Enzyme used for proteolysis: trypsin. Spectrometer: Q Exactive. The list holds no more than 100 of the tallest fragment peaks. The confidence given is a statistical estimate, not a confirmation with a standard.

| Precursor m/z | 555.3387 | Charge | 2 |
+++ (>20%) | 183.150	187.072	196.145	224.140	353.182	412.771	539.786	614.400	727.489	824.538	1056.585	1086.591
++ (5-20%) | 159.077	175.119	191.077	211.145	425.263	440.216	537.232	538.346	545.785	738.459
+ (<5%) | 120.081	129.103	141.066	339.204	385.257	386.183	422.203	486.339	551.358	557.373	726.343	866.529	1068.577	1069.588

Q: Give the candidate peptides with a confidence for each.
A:
  GEVPIGAVIVR, near certain, 99%

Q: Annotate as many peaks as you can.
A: 159.077 a2, 175.119 y1, 183.150 int PI-CO, 187.072 b2, 211.145 int PI, 339.204 int PIGA, 412.771 y8(2+), 486.339 y4, 551.358 int PIGAVI, 557.373 y5, 614.400 y6, 727.489 y7, 824.538 y8

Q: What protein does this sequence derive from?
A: tRNA-specific adenosine deaminase (tadA, Q579P0), residues 30 to 40.

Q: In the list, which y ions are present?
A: y1, y4, y5, y6, y7 and y8.

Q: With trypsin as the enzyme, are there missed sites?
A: No, none.